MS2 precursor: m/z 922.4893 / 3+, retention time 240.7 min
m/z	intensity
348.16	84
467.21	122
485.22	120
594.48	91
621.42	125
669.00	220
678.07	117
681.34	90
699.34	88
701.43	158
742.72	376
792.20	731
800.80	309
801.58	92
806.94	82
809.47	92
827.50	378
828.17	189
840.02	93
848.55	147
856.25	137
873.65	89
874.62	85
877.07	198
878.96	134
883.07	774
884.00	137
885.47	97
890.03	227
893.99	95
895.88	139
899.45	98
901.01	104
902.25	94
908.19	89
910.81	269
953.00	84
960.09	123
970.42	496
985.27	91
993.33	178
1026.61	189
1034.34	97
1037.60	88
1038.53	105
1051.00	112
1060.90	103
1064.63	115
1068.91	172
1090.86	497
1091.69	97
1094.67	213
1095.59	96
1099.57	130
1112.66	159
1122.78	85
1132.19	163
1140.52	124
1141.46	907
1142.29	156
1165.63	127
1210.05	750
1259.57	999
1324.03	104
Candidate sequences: {"[TMT6plex]-LMNLPDINTLEVAGDIQLTHVET": 0.90}
Formula: C118[13C]4H202N29[15N]O40S
Mass error: -2.1 ppm
Matched intensity: 55%
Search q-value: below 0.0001
Protein match: Galectin-5 (Lgals5, P47967)
Taxon: Rattus norvegicus
Measured neutral mass: 2764.446 Da
Residues whose order the peaks leave open: L1-L4, P5-I7, T9-E11, D15-I16
Fragment assignments:
  1259.57 b_21++
  1141.46 b_19++
  1210.05 b_20++
  792.20 b_12++
  1090.86 b_18++
  970.42 b_16++
  827.50 y_7+
  742.72 b_11++
  1094.67 y_10-H2O+
  1026.61 b_7+
  1112.66 y_10+
  701.43 b_4+
  856.25 b_14++
  1140.52 b_8+
  467.21 y_4-H2O+
  485.22 y_4+
  1038.53 y_9-NH3+
  1324.03 b_22++
  1034.34 b_17++
  1095.59 y_10-H2O+ isotope
  809.47 y_7-H2O+
  681.34 y_6-H2O+
  699.34 y_6+
  1037.60 y_9-H2O+
  348.16 y_3+

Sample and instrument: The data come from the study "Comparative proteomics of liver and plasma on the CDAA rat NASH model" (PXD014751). Source species: Rattus norvegicus. Sample details: strain: Han Wistar (RjHan:WI); time: 12 weeks on diet; diet: CDAA and CSAA animals mixed in one TMT plex. Digestion protease: trypsin. Mass spectrometer: Orbitrap Fusion Lumos. Fragmentation method: CID. Fragments were measured at unit resolution, so match them within 0.5 m/z.